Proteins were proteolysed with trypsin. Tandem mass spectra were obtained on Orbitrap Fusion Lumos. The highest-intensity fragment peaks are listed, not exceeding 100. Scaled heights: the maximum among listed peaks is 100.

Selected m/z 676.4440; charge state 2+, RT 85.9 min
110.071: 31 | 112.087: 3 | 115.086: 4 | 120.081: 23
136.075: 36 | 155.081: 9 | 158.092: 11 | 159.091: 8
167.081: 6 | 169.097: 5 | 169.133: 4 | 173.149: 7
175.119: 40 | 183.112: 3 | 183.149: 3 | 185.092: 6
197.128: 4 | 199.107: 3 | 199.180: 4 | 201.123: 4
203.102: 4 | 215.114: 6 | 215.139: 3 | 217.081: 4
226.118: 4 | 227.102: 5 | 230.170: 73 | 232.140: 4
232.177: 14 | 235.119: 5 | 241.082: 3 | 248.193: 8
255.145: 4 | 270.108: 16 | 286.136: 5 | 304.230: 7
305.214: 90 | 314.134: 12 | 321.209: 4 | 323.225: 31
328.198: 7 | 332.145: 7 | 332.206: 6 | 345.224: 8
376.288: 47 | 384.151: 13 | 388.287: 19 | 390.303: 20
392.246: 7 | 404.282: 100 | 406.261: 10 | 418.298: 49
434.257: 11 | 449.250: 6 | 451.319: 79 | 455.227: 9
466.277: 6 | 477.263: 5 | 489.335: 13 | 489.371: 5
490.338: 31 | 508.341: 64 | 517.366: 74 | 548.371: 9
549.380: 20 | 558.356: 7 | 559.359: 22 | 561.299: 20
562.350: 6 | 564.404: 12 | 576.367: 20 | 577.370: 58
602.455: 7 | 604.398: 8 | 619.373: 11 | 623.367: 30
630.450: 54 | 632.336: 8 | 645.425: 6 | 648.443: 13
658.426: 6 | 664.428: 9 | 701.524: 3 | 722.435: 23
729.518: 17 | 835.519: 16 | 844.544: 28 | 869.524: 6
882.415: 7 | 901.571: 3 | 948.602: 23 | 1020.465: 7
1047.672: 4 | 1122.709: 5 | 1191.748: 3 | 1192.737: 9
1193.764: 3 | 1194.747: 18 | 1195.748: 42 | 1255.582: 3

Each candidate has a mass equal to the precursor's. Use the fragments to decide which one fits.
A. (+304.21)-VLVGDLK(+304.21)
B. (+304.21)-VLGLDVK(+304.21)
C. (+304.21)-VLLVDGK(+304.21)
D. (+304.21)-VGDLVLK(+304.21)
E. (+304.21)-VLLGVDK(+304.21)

C - (+304.21)-VLLVDGK(+304.21). b and y ions that find a matching peak: 7 for A, 6 for B, 12 for C, 5 for D and 8 for E.

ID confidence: secure
Peak labels:
y1+	451.319
y2+	508.341
y3+	623.367
y4+	722.435
y5+	835.519
y6+	948.602
b1+	404.282
b2+	517.366
b3+	630.450
b4+	729.518
b5+	844.544
b6+	901.571
a1+	376.288
a2+	489.371
a3+	602.455
a4+	701.524
tag ion	305.214